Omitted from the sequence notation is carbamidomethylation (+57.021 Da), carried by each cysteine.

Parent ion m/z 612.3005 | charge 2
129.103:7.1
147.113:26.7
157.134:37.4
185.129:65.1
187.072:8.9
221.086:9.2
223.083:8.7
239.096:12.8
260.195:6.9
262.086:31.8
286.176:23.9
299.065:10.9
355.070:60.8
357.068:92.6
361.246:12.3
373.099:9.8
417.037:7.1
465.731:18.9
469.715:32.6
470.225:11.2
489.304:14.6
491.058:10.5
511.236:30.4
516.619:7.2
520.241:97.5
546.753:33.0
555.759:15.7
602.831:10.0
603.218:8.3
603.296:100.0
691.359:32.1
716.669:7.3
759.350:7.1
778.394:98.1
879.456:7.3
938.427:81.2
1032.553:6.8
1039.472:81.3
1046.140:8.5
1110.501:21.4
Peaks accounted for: y1 (147.113), y2 (260.195), y3 (361.246), y4 (489.304), y6 (691.359), y7 (778.394), y8 (938.427), y8++ (469.715), y9 (1039.472), y9++ (520.241), y10 (1110.501), y10++ (555.759), b2 (185.129), b3 (286.176), y1-H2O (129.103), y9-H2O++ (511.236), y10-H2O++ (546.753), a2 (157.134), precursor-H2O++ (603.296), internal TC (262.086)
Top candidate: LATCSSDQTIK (high)
Mods: only the fixed ones | Explained intensity: 72% | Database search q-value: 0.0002 | Protein: Protein transport protein sec13 (sec13, O94319) | Location: 24-34 | Protein's organism: Schizosaccharomyces pombe | Neutral mass: 1222.586 Da

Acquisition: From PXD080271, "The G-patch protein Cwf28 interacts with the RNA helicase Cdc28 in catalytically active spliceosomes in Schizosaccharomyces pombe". Sample organism: Schizosaccharomyces pombe. Experimental condition: strain: h- cwf28-TAP::KanMX4; genotype: Cwf28 C-terminally TAP-tagged; material: tandem affinity purification eluate from cells; treatment: bait: Cwf28-TAP; medium: YE + 5S, 32 °C; extract: tandem affinity purification, tryptic digest. The sample was digested using trypsin. Instrument and fragmentation method: LTQ Orbitrap Elite, HCD.